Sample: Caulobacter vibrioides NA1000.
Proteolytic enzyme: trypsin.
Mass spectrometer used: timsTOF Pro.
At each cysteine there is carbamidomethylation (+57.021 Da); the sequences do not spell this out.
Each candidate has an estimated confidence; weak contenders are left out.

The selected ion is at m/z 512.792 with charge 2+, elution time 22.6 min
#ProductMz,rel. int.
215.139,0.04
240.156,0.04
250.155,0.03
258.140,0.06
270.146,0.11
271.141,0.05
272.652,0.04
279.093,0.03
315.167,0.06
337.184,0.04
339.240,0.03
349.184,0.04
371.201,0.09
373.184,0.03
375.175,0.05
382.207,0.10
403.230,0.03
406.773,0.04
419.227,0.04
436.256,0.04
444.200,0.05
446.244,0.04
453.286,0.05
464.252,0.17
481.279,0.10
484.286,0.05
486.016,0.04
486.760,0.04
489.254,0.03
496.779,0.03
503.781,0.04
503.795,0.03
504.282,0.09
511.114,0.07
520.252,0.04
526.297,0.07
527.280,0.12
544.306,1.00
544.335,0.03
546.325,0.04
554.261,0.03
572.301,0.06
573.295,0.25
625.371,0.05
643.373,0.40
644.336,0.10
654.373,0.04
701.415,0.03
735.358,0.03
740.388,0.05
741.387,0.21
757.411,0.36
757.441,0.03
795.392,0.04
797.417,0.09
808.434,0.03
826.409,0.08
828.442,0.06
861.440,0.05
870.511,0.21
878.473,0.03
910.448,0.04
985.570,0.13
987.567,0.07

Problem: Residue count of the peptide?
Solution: Residues: 10.

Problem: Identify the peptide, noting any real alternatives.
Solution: GPLNVPATQK, probability 0.99

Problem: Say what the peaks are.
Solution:
b3-H2O+	250.155
y2-NH3+	258.140
int. PAT	270.146
b4+	382.207
b5-NH3+	464.252
b5+	481.279
y9++	484.286
prec-H2O++	503.781
prec-NH3++	504.282
y5-H2O+	526.297
y5-NH3+	527.280
y5+	544.306
y6-H2O+	625.371
y6+	643.373
y7-NH3+	740.388
y7+	757.411
b9-NH3+	861.440
y8+	870.511
b9+	878.473

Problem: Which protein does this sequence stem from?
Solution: N-acyl-L-amino acid amidohydrolase (CCNA_02900, A0A0H3CBR1), residues 21 to 30.

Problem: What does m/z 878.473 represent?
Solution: m/z: 878.473 | Ion: b9+ | Description: the first 9 residues (GPLNVPATQ), charge 1+